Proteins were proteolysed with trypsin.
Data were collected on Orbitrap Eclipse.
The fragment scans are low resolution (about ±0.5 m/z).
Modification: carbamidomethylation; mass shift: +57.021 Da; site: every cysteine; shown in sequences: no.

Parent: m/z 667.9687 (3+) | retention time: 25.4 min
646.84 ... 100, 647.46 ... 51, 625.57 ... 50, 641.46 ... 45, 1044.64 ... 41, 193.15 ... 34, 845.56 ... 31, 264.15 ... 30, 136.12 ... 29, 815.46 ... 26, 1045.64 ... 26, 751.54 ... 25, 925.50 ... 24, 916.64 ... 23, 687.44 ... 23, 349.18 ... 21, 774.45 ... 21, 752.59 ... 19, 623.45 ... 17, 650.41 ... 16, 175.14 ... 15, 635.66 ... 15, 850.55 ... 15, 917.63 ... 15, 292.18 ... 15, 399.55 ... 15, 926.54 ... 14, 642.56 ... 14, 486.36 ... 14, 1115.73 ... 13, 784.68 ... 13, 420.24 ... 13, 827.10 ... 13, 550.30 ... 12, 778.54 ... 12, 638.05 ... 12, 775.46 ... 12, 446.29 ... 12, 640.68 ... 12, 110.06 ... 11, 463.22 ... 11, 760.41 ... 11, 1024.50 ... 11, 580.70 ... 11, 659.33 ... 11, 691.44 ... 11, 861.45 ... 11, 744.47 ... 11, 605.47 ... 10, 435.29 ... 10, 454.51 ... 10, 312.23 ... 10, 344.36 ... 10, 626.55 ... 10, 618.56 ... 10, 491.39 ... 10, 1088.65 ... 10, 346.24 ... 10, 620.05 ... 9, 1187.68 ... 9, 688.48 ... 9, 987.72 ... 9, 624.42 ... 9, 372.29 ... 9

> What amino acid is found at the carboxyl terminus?
Arginine, R.

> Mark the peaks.
175.14  y1 +R
550.30  y4 +DIM[Oxidation]
687.44  y5 +H
344.36  y5 2+
815.46  y6 +Q
691.44  b6
346.24  b6 2+
778.54  b7 +S
925.50  b8 +M[Oxidation]
463.22  b8 2+
1088.65  b9 +Y
1187.68  b10 +V
647.46  y10-H2O 2+
760.41  b7-H2O
292.18  a2
435.29  y3 or b3
784.68  y13 2+ or b13 2+
110.06  immonium H
136.12  immonium Y
688.48  y5 13C
926.54  b8 13C

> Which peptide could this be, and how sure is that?
YRDANASM[Oxidation]YVQHDIM[Oxidation]R
Confidence: very high, 99%

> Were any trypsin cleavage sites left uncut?
n = 1; after R2.

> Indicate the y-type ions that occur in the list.
y1, y4, y5 and y6.

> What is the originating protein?
Uncharacterized protein (TGME49_266630, A0A125YLZ6), residues 141 to 156.

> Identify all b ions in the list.
b6, b7, b8, b9 and b10.